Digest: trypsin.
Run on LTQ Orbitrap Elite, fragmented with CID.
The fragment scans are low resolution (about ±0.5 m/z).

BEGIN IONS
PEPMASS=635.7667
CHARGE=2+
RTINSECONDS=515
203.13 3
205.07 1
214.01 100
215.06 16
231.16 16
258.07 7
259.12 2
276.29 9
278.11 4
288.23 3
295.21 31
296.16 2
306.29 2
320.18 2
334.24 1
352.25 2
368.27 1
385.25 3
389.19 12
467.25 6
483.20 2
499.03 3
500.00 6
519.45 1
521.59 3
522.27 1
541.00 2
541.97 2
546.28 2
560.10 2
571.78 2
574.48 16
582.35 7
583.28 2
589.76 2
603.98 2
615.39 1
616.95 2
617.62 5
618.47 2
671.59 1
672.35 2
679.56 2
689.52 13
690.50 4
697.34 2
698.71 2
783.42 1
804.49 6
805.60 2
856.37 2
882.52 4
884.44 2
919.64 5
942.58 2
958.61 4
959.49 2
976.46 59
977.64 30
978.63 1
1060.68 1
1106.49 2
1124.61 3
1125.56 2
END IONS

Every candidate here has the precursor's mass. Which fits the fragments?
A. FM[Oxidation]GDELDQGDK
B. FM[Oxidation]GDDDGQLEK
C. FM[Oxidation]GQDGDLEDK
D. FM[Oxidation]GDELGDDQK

Option B: FM[Oxidation]GDDDGQLEK. How many b and y ions does each candidate match? 7 for A, 14 for B, 5 for C and 7 for D.

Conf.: 99%
Matched peaks: 276.29 -> y2; 389.19 -> y3; 574.48 -> y5; 689.52 -> y6; 804.49 -> y7; 919.64 -> y8; 976.46 -> y9; 295.21 -> b2; 352.25 -> b3; 467.25 -> b4; 582.35 -> b5; 697.34 -> b6; 882.52 -> b8; 1124.61 -> b10; 958.61 -> y9-H2O; 583.28 -> b5 13C; 690.50 -> y6 13C; 805.60 -> y7 13C; 977.64 -> y9 13C; 1125.56 -> b10 13C